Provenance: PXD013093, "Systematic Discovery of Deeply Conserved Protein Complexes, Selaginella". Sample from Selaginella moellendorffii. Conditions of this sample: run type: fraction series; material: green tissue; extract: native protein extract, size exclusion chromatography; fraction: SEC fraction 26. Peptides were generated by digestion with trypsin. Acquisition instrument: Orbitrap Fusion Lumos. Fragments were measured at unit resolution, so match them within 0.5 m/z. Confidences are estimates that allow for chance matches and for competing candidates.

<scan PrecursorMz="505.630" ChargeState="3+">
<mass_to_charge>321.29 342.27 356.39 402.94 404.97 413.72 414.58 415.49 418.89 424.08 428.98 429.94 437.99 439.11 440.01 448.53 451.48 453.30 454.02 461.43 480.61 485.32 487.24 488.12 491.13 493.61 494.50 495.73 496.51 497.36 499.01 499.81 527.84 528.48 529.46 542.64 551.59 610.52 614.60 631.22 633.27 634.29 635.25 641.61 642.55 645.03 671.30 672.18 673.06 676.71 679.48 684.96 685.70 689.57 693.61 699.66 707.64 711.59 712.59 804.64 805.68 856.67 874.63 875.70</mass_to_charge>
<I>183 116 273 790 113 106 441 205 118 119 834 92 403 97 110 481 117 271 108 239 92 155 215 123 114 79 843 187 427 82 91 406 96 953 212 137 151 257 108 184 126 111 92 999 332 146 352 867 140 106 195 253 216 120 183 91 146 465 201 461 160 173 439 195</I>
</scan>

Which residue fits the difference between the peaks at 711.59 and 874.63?
Gap 163.04: tyrosine (Y), residue mass 163.06.

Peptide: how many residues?
13 residues in total.

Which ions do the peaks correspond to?
414.58 → y4
528.48 → y5 +N
641.61 → y6 +I
321.29 → y6^2+
804.64 → y7 +Y
402.94 → y7^2+
610.52 → b5
711.59 → b6 +T
356.39 → b6^2+
874.63 → b7 +Y
437.99 → b7^2+
494.50 → b8^2+ +I
551.59 → b9^2+ +N
684.96 → b12^2+ +PAV
693.61 → b6-H2O
856.67 → b7-H2O
499.81 → prec-H2O^3+
529.46 → y5 isotope
642.55 → y6 isotope
712.59 → b6 isotope
805.68 → y7 isotope
875.70 → b7 isotope

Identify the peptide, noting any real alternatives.
VHIFLTYINPAVK [near certain]